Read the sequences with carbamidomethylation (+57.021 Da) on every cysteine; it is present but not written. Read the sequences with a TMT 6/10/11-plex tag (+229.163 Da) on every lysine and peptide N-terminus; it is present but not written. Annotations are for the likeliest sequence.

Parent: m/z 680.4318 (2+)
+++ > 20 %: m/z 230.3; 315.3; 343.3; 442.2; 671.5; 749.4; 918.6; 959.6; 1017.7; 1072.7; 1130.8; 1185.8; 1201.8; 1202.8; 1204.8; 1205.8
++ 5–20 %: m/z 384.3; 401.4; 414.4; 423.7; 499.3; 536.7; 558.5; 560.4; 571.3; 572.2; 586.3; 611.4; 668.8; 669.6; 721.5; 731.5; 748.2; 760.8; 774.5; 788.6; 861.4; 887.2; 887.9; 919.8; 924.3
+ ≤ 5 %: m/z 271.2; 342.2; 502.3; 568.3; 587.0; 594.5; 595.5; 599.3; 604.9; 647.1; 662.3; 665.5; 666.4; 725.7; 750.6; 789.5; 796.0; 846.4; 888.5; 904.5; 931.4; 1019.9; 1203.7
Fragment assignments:
401.4: y3 +LLR
611.4: y5 +PI
774.5: y6 +Y
861.4: y7 +S
918.6: y8 +G
1017.7: y9 +V
343.3: b1 +L
442.2: b2 +V
499.3: b3 +G
586.3: b4 +S
749.4: b5 +Y
846.4: b6 +P
959.6: b7 +I
1072.7: b8 +L
1185.8: b9 +L
271.2: y2-NH3
384.3: y3-NH3
594.5: y5-NH3
568.3: b4-H2O
731.5: b5-H2O
315.3: a1
414.4: a2
558.5: a4
721.5: a5
671.5: precursor-H2O(2+)
Best hit: LVGSYPILLR 0.99
Modified residues: only the fixed ones; Elemental formula: C62[13C]4H111N14[15N]O15; Theoretical neutral mass: 1358.8489 Da; Mass error: +0.1 ppm; Cleavage: one end was not made by the enzyme

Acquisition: Biological source: Paratrimastix pyriformis. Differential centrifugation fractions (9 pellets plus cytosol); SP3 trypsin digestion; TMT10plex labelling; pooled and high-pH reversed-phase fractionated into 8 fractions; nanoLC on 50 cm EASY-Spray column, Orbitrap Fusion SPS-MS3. Sample details: material: cells; tmt channels: differential centrifugation subcellular fractions (LOPIT). Protein cleavage by trypsin. The instrument in this experiment was Orbitrap Fusion; ions were fragmented by CID. Fragment masses are of low resolution, good to about 0.5 m/z.